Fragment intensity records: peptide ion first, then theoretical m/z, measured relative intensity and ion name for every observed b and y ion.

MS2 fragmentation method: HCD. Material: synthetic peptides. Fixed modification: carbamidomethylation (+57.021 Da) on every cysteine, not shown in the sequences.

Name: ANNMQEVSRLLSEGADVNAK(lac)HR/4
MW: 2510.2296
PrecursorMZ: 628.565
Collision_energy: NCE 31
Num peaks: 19
175.119 32 y1
195.115 16 y4^3
312.178 52 y2
398.725 1 y6^2
456.238 50 y7^2
491.757 13 y8^2
512.294 35 y3
520.268 83 y9^2
559.229 9 b5
583.331 53 y4
584.789 4 y10^2
628.305 999 y11^2
672.340 1 b12^2
697.374 67 y5
796.442 49 y6
907.939 4 b17^2
911.469 28 y7
982.506 9 y8
1039.528 28 y9

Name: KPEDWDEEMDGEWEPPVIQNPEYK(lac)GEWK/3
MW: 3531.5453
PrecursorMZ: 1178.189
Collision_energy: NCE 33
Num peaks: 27
147.113 110 y1
226.155 72 b2
333.192 341 y2
470.225 91 b4
519.256 322 y4
656.304 65 b5
719.372 212 y5
771.331 101 b6
824.317 46 b13^2
830.422 68 y13^2
878.949 999 y14^2
882.436 204 y6
900.373 123 b7
1029.416 162 b8
1108.531 639 y8
1160.456 114 b9
1222.574 303 y9
1275.483 165 b10
1332.505 63 b11
1350.632 149 y10
1461.547 340 b12
1463.717 185 y11
1562.785 52 y12
1647.627 79 b13
1659.838 113 y13
1756.891 206 y14
1776.669 165 b14

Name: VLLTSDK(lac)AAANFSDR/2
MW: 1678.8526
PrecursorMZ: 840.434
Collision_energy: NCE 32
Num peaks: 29
175.119 254 y1
213.160 999 b2
290.146 39 y2
326.244 166 b3
377.178 108 y3
426.204 7 y8^2
427.292 89 b4
514.324 11 b5
524.246 116 y4
526.262 31 y9^2
583.775 12 y10^2
627.291 11 y11^2
629.350 28 b6
638.289 199 y5
677.815 23 y12^2
709.326 310 y6
780.363 527 y7
829.467 24 b7
851.401 609 y8
900.504 25 b8
971.541 11 b9
1042.578 2 b10
1051.517 237 y9
1166.544 241 y10
1253.576 475 y11
1303.689 5 b12
1354.623 346 y12
1467.707 147 y13
1505.748 3 b14

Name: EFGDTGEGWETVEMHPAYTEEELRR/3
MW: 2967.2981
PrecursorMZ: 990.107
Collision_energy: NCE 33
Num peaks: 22
175.119 329 y1
277.118 71 b2
444.304 52 y3
466.743 85 y7^2
548.275 72 y8^2
583.794 40 y9^2
607.236 47 b6
632.320 884 y10^2
700.849 133 y11^2
766.370 245 y12^2
830.891 271 y13^2
880.425 257 y14^2
930.949 580 y15^2
995.470 511 y16^2
1088.510 203 y17^2
1117.021 999 y18^2
1181.542 143 y19^2
1210.053 566 y20^2
1260.577 343 y21^2
1263.633 139 y10
1318.090 78 y22^2
1346.601 393 y23^2

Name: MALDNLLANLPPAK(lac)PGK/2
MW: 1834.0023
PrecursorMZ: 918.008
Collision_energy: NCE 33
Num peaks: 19
147.113 191 y1
203.085 94 b2
204.134 95 y2
301.187 470 y3
316.169 81 b3
431.196 62 b4
501.303 94 y4
545.239 46 b5
658.323 92 b6
669.393 82 y6
766.446 999 y7
771.407 52 b7
842.444 110 b8
879.530 73 y8
993.573 102 y9
1064.610 208 y10
1069.571 77 b10
1177.694 132 y11
1290.778 44 y12

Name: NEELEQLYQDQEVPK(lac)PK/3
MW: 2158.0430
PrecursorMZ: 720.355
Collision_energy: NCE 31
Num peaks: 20
147.113 220 y1
244.093 748 b2
244.166 711 y2
373.135 382 b3
444.282 112 y3
449.256 72 y7^2
486.219 187 b4
541.334 999 y4
640.403 86 y5
743.321 388 b6
769.445 256 y6
856.405 194 b7
897.504 155 y7
1012.531 364 y8
1019.468 39 b8
1140.589 65 y9
1147.527 85 b9
1262.554 20 b10
1303.653 27 y10
1390.612 12 b11

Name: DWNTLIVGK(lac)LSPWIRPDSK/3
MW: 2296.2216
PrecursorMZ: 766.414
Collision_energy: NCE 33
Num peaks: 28
147.113 33 y1
234.145 282 y2
302.114 484 b2
416.156 123 b3
446.225 97 y4
499.775 121 y8^2
517.204 198 b4
543.291 89 y9^2
599.833 28 y10^2
602.326 234 y5
630.288 60 b5
699.891 56 y11^2
715.410 120 y6
728.401 277 y12^2
743.372 25 b6
777.936 280 y13^2
834.478 235 y14^2
891.020 104 y15^2
899.462 10 b8
901.489 102 y7
941.543 83 y16^2
998.542 999 y8
1085.574 893 y9
1198.658 468 y10
1398.774 83 y11
1455.795 402 y12
1554.864 203 y13
1667.948 55 y14

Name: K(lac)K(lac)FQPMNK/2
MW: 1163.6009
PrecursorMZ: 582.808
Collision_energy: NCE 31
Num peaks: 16
147.113 363 y1
261.156 470 y2
338.687 74 b4^2
392.196 168 y3
401.239 590 b2
482.750 29 y7^2
489.249 999 y4
509.755 29 b7^2
548.308 240 b3
617.308 58 y5
676.366 387 b4
764.376 571 y6
773.419 134 b5
904.460 26 b6
964.492 217 y7
1018.503 9 b7

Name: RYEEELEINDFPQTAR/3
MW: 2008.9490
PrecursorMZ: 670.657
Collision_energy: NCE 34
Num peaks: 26
175.119 133 y1
246.156 40 y2
286.661 180 y5^2
320.172 16 b2
347.204 83 y3
354.153 6 b5^2
360.195 28 y6^2
410.695 10 b6^2
449.214 37 b3
475.217 5 b7^2
475.262 93 y4
572.315 934 y5
578.257 91 b4
646.294 24 b10^2
707.299 480 b5
719.383 397 y6
820.384 345 b6
834.410 220 y7
948.453 393 y8
949.426 999 b7
1061.537 93 y9
1062.510 145 b8
1176.553 24 b9
1190.580 24 y10
1291.580 234 b10
1438.649 23 b11

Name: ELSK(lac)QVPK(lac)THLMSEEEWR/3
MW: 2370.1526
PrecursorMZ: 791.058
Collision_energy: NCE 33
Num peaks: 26
175.119 76 y1
243.134 69 b2
330.166 11 b3
361.198 171 y2
490.241 42 y3
530.282 6 b4
608.774 49 y9^2
619.283 47 y4
658.341 14 b5
659.298 43 y10^2
748.326 34 y5
757.409 16 b6
759.356 62 y11^2
807.883 999 y12^2
835.358 157 y6
857.417 232 y13^2
921.446 35 y14^2
966.399 279 y7
1021.504 36 y15^2
1065.020 42 y16^2
1079.483 220 y8
1216.542 185 y9
1317.589 221 y10
1517.705 41 y11
1614.758 241 y12
1713.827 13 y13

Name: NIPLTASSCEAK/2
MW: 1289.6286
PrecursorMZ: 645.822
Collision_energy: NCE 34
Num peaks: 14
147.113 69 y1
218.150 72 y2
228.134 157 b2
325.187 25 b3
341.147 30 y6^2
347.193 21 y3
507.223 87 y4
532.258 197 y10^2
594.255 123 y5
681.287 283 y6
752.324 296 y7
853.372 931 y8
966.456 300 y9
1063.509 999 y10

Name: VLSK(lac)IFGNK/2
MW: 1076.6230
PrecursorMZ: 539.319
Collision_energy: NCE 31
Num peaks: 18
147.113 146 y1
213.160 424 b2
261.156 121 y2
289.668 2 y5^2
300.192 27 b3
318.177 292 y3
389.727 37 y6^2
433.243 83 y7^2
465.246 373 y4
489.785 40 y8^2
500.308 26 b4
578.330 327 y5
613.392 10 b5
760.460 7 b6
778.446 169 y6
817.482 4 b7
865.478 999 y7
978.562 194 y8

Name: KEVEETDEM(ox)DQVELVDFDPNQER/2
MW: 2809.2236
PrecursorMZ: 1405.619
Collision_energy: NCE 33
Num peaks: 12
175.119 46 y1
357.213 43 b3
643.316 999 y5
716.346 35 b6
758.343 68 y6
831.373 62 b7
905.411 100 y7
960.416 39 b8
1020.438 105 y8
1119.506 61 y9
1232.591 59 y10
1361.633 82 y11

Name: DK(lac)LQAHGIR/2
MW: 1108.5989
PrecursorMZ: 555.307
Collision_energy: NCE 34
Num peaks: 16
175.119 487 y1
288.203 161 y2
316.150 864 b2
341.193 44 y6^2
345.224 363 y3
397.735 139 y7^2
429.234 256 b3
482.283 456 y4
497.793 141 y8^2
553.320 717 y5
557.293 46 b4
628.330 29 b5
681.379 909 y6
765.389 42 b6
794.463 999 y7
822.410 39 b7